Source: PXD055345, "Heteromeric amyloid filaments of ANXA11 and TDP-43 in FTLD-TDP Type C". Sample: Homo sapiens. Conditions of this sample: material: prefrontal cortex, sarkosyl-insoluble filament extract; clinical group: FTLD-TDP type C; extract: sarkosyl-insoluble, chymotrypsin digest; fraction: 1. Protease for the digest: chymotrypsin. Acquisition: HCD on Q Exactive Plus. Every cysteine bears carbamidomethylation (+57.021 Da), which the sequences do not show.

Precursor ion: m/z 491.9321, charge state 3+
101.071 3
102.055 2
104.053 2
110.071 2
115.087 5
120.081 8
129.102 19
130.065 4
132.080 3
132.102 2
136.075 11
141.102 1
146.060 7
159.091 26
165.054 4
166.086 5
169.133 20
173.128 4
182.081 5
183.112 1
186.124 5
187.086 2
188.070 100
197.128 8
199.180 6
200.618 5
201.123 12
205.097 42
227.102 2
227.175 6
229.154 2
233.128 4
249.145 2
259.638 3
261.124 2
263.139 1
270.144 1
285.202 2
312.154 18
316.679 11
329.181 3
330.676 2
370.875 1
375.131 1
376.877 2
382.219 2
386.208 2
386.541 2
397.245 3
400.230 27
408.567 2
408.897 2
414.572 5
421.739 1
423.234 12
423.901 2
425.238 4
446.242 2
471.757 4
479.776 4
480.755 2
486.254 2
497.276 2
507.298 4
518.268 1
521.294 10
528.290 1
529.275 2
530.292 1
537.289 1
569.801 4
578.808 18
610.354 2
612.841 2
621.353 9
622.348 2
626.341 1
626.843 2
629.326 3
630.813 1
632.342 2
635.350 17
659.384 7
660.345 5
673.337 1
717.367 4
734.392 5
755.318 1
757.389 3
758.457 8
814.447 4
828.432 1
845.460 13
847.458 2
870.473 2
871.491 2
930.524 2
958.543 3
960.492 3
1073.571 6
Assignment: RKDPYGKPVDIW
Probability: 50%
Alternative assignments: RKDPYGKPVDLW (50%)
Mass alone cannot separate the I and L versions.
Marked peaks (top candidate): 205.097 [y1]; 629.326 [y5]; 814.447 [y7]; 285.202 [b2]; 400.230 [b3]; 200.618 [b3++]; 497.276 [b4]; 249.145 [b4++]; 660.345 [b5]; 330.676 [b5++]; 717.367 [b6]; 845.460 [b7]; 423.234 [b7++]; 471.757 [b8++]; 521.294 [b9++]; 578.808 [b10++]; 635.350 [b11++]; 187.086 [y1-H2O]; 529.275 [y9-NH3++]; 382.219 [b3-H2O]; 828.432 [b7-NH3]; 569.801 [b10-H2O++]; 626.341 [b11-H2O++]; 486.254 [prec-NH3+++]; 312.154 [internal PVD]; 425.238 [internal PVDI]; 446.242 [internal PYGK]; 136.075 [Y immonium]; 159.091 [W immonium]; 626.843 [b11-H2O++ isotope]